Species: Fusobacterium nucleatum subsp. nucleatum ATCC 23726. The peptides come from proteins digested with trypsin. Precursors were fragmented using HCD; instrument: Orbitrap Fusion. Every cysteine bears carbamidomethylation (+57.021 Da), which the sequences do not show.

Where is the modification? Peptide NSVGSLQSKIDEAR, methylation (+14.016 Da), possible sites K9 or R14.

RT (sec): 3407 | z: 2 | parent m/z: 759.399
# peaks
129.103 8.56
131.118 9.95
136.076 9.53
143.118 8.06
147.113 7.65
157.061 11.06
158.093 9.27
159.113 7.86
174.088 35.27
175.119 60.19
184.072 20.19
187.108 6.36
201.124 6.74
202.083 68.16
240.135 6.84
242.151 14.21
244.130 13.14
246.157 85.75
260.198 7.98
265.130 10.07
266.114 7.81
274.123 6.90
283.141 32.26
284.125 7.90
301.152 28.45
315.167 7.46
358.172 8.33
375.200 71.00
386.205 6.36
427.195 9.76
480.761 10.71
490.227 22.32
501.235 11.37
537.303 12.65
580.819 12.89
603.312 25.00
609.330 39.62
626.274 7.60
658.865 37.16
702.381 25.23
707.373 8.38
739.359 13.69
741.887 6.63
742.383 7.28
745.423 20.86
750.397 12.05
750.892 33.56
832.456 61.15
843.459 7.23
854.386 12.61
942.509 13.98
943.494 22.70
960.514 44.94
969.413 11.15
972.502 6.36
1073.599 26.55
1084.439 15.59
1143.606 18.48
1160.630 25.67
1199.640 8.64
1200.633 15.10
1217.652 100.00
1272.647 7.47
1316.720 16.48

For y1 at 175.119, y2 at 246.157 and y3 at 375.200, K9 gives a match and placement on R14 gives none. The site is K9, that is, NSVGSLQSK[Methyl]IDEAR.

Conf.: 90%
Fragment assignments:
- 158.093: y1-17
- 159.113: internal SV-28
- 174.088: a2
- 175.119: y1
- 184.072: b2-18
- 187.108: internal SV
- 201.124: internal SL
- 202.083: b2
- 242.151: internal LQ
- 244.130: internal SVG
- 246.157: y2
- 283.141: b3-18
- 284.125: b3-17
- 301.152: b3
- 358.172: b4
- 375.200: y3
- 386.205: internal GSLQ
- 427.195: b5-18
- 480.761: y8^2
- 490.227: y4
- 537.303: y9^2
- 580.819: y10^2
- 603.312: y5
- 609.330: y11^2
- 658.865: y12^2
- 702.381: y13^2
- 745.423: y6
- 750.397: prec-18^2
- 750.892: prec-17^2
- 832.456: y7
- 942.509: y8-18
- 943.494: y8-17
- 960.514: y8
- 1073.599: y9
- 1143.606: b11
- 1160.630: y10
- 1199.640: y11-18
- 1200.633: y11-17
- 1217.652: y11
- 1272.647: b12
- 1316.720: y12